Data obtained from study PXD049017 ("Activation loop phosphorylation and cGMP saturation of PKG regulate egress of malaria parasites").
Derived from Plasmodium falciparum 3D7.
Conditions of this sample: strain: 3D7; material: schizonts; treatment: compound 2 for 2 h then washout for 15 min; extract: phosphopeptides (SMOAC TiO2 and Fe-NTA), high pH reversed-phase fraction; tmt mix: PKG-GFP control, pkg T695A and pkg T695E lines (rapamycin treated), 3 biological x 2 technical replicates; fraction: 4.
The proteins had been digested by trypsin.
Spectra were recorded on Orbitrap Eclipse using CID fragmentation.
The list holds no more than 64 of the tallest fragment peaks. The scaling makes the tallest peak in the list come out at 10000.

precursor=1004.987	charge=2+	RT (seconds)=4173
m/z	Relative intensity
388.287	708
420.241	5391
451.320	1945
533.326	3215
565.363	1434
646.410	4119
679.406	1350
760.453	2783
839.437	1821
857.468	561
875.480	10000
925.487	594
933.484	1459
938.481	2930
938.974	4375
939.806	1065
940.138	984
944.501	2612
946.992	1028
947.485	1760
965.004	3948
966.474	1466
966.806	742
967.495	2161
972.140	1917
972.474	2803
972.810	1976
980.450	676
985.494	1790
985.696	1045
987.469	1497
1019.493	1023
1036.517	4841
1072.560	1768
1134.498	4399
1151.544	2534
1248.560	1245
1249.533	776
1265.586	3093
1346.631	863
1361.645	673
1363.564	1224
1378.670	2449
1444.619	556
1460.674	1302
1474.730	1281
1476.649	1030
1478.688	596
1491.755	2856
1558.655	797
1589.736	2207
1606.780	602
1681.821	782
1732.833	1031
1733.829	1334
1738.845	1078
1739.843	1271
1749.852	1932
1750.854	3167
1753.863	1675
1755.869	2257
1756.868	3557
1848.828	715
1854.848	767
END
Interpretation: [TMTpro]-DILNDS[Phospho]QC[Carbamidomethyl]NNK[TMTpro], probability 0.99
Mods: a TMTpro tag on the N-terminus, phosphorylation on S6, carbamidomethylation on C8 and a TMTpro tag on K11 | Calculated mass: 2007.9582 Da | Bonds covered: 10 of 10 | Protein: Protein phosphatase PPM4, putative (PF3D7_1249300, Q8I4U1) | Position in protein: 276-286 | Observed mass: 2007.959 Da | Residues whose order the peaks leave open: none
Annotated peaks: y1 +K[TMTpro] at 451.320; y2 +N at 565.363; y3 +N at 679.406; y4 +C[Carbamidomethyl] at 839.437; y5 +Q at 967.495; y6 +S[Phospho] at 1134.498; y7 +D at 1249.533; y8 +N at 1363.564; y9 +L at 1476.649; y10 +I at 1589.736; b1 +[TMTpro]-D at 420.241; b2 +I at 533.326; b3 +L at 646.410; b4 +N at 760.453; b5 +D at 875.480; b9 at 1444.619; b10 +N at 1558.655; y6-H3PO4 at 1036.517; y7-H3PO4 at 1151.544; y8-H3PO4 at 1265.586; y9-H3PO4 at 1378.670; y10-H3PO4 at 1491.755; b5-H2O at 857.468; b6-H3PO4 at 944.501; b7-H3PO4 at 1072.560; b9-H3PO4 at 1346.631; b10-H3PO4 at 1460.674